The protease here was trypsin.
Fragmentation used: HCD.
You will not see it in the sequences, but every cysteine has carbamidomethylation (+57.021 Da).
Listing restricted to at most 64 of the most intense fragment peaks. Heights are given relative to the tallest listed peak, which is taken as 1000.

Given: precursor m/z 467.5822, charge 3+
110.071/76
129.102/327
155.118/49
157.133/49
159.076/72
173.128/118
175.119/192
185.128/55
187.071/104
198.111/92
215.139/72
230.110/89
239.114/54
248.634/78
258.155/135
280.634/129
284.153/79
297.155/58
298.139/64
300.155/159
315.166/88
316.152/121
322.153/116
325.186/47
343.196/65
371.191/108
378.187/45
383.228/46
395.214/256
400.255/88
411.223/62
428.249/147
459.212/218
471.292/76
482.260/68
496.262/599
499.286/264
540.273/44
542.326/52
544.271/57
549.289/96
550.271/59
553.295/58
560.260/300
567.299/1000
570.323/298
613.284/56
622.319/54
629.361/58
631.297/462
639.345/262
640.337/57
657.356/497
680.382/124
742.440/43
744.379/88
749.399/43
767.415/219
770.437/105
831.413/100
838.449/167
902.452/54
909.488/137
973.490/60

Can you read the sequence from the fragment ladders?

The precursor ion (m/z 467.5822, charge 3+) has a neutral mass of 1399.725 Da.

Beginning at water plus a proton (19.018), read the y ions from the C-terminus:
y1 175.119: +156.101 = R
y2 322.153: +147.034 = M(+15.99)
y3 459.212: +137.059 = H
y4 560.260: +101.048 = T
y5 631.297: +71.037 = A
y6 744.379: +113.082 = L/I
y7 831.413: +87.034 = S
y8 902.452: +71.039 = A
y9 973.490: +71.038 = A
What remains between the final y ion and the whole peptide (MH+)? 427.24 = a gap that this step does not resolve

b series, read from the N-terminus, starting from a proton (1.007):
b ion 315.166: +314.159 = a gap (could be K + W, in either order)
b ion 428.249: +113.083 = L/I
b ion 499.286: +71.037 = A
b ion 570.323: +71.037 = A
b ion 657.356: +87.033 = S
b ion 770.437: +113.081 = L/I

These singly charged ions give only part of the sequence: [314.159 Da]LAASLATHM(+15.99)R. Leu and Ile weigh the same, so both are written L.

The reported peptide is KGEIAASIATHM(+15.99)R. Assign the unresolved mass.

- KGE: calculated 314.159, observed 314.159
Total: 1399.724 Da calculated, 1399.725 Da from the precursor.

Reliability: high, 99%
Marked peaks:
- 567.299: y5-CH4SO
- 496.262: y4-CH4SO
- 657.356: b7
- 631.297: y5
- 560.260: y4
- 570.323: b6
- 499.286: b5
- 639.345: b7-H2O
- 395.214: y3-CH4SO
- 767.415: y7-CH4SO
- 459.212: y3
- 175.119: y1
- 838.449: y8-CH4SO
- 300.155: int GEI
- 428.249: b4
- 909.488: y9-CH4SO
- 258.155: y2-CH4SO
- 280.634: y4 2+
- 680.382: y6-CH4SO
- 316.152: y5 2+
- 322.153: y2
- 371.191: int GEIA
- 770.437: b8
- 187.071: int GE
- 831.413: y7
- 198.111: y3-CH4SO 2+
- 230.110: y3 2+
- 315.166: b3
- 744.379: y6
- 400.255: a4
- 284.153: y5-CH4SO 2+
- 248.634: y4-CH4SO 2+
- 110.071: imm(H)
- 471.292: a5
- 159.076: int AS
- 482.260: b5-NH3
- 343.196: int IAAS
- 298.139: b3-NH3
- 411.223: b4-NH3
- 973.490: y9
- 297.155: b3-H2O
- 553.295: b6-NH3
- 629.361: a7
- 613.284: y5-H2O
- 185.128: int IA
- 902.452: y8
- 239.114: int TH
- 542.326: a6
- 157.133: int IA-CO
- 742.440: a8